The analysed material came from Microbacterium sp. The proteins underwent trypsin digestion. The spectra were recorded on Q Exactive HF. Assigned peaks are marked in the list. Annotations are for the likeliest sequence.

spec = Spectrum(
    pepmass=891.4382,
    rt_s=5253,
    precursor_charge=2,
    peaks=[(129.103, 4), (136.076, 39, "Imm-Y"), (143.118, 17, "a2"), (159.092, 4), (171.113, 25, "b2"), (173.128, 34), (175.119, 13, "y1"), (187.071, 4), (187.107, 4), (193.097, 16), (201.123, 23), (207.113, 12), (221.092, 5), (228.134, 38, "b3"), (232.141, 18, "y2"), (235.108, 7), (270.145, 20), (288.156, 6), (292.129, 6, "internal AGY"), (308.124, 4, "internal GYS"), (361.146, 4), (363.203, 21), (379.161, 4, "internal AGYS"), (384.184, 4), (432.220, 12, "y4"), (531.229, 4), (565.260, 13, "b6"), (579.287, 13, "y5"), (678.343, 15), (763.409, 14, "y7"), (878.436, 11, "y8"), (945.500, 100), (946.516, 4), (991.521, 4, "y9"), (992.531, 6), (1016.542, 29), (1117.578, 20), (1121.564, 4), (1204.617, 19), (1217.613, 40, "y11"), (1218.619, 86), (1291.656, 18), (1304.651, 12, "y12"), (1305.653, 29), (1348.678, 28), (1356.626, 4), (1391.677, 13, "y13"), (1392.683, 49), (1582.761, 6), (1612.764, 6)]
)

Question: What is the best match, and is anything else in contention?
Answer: VAGYSSPELDALFAEGR
Certainty: almost certain
Other candidates: nothing close

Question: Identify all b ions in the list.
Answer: b2, b3 and b6.